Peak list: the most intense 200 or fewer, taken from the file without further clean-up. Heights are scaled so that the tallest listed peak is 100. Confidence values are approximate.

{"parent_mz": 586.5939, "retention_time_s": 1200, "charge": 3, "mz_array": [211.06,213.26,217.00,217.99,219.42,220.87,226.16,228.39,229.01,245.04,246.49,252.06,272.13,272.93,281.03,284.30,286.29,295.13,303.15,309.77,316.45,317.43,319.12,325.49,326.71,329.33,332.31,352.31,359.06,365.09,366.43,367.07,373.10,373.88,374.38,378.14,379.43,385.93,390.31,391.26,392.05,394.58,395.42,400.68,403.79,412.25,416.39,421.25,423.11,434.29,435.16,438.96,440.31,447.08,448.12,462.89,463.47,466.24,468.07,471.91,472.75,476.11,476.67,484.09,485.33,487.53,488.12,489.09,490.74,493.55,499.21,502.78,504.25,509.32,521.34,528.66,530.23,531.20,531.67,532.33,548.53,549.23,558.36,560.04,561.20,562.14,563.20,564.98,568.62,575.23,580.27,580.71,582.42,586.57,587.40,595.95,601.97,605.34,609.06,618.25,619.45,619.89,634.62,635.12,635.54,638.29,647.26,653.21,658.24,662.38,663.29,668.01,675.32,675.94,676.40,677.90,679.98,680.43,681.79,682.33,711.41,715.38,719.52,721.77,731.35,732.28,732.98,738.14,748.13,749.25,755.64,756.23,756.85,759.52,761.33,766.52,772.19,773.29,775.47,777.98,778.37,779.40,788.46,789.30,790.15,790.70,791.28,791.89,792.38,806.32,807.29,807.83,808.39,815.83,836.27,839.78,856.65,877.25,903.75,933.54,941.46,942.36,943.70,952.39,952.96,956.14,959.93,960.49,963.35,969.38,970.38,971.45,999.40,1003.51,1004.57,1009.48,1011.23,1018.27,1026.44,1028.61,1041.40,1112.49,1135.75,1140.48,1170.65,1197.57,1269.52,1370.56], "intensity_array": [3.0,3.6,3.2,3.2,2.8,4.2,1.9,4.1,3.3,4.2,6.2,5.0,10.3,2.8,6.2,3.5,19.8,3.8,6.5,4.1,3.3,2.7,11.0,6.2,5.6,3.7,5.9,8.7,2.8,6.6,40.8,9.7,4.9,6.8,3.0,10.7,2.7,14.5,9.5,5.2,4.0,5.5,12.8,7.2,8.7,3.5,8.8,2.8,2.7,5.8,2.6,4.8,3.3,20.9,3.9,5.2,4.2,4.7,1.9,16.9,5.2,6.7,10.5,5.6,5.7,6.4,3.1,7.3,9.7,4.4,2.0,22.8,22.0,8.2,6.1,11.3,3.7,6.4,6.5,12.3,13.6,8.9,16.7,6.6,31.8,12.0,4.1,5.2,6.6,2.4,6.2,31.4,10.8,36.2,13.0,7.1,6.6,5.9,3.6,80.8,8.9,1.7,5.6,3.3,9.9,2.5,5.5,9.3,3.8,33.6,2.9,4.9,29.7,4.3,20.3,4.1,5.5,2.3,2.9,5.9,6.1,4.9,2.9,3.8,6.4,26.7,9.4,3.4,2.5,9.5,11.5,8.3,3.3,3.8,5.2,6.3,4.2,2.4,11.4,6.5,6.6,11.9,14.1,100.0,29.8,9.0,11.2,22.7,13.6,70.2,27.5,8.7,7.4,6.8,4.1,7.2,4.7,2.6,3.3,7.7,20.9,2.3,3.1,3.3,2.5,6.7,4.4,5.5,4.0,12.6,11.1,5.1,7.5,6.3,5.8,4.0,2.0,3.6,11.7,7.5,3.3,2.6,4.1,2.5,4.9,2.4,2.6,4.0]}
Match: RGGYGGGGSGYGGGGGGGGSAR
Estimated confidence: 99%
Formula: C69H104N28O27
Theoretical neutral mass: 1756.7626 Da
Mass error: -1.5 ppm
Share of listed intensity explained: 37%
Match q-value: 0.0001
Residues whose order the peaks leave open: R1-G7, G19-R22
Ion assignments: y4 390.31 | y5 447.08 | y6 504.25 | y7 561.20 | y8 618.25 | y9 675.32 | y10 732.28 | y11 789.30 | y11++ 395.42 | y13 1009.48 | y14++ 549.23 | b7 605.34 | b8 662.38 | b9 749.25 | b10 806.32 | b10++ 403.79 | b11 969.38 | b12 1026.44 | b14 1140.48 | b6-H2O 530.23 | b21++ or y21-H2O++ 792.38 | parent-H2O+++ 580.71 | y5 iso1 448.12 | y7 iso1 562.14 | b8 iso1 663.29 | y11 iso1 790.15 | b10 iso1 807.29

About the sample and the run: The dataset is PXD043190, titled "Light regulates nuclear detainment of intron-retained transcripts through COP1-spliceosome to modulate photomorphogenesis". Biological source: Arabidopsis thaliana. Experimental condition: genotype: DCS5 overexpression (YFP tag); treatment: immunoprecipitation bait DCS5 (YFP tag). The protein sample was treated with trypsin for digestion. How were the spectra acquired? On Orbitrap Fusion, using HCD. Expect fragment mass errors of up to 0.5 m/z.